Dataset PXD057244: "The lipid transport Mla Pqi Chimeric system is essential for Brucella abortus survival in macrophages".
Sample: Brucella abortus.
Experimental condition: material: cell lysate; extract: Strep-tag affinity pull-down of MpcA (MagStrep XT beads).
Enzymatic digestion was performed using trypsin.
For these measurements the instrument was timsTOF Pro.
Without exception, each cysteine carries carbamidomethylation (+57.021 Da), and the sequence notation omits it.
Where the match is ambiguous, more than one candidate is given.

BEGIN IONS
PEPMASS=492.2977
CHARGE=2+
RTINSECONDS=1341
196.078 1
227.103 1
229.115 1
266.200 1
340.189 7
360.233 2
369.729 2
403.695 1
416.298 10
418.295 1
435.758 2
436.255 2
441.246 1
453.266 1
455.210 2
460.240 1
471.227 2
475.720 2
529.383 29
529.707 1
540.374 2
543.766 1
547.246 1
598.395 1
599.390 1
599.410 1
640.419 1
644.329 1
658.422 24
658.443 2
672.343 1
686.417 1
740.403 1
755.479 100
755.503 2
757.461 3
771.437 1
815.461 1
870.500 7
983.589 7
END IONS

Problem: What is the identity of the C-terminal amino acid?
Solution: Arginine (R)

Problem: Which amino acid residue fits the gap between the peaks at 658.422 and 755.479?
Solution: Delta = 97.057; match: proline (P) (residue mass 97.053).

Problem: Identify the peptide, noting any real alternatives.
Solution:
1. IDPELLKR - 99%

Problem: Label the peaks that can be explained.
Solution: y3 (416.298); y4 (529.383); y5 (658.422); y6 (755.479); y7 (870.500); y7(2+) (435.758); b2 (229.115); b4 (455.210); y5-H2O (640.419); y6-NH3(2+) (369.729); precursor (983.589); internal PE (227.103); y7(2+) 13C (436.255)

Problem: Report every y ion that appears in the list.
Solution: y3, y4, y5, y6 and y7.

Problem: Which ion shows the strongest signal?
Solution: m/z 755.479 is due to y6, that is, the last 6 residues (PELLKR), charge 1+.

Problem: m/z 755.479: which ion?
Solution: The peak at m/z 755.479 is assigned to y6, which represents the last 6 residues (PELLKR), charge 1+.

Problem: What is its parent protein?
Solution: L-threonine aldolase (BruAb2_0052, Q57A31), residues 112 to 119.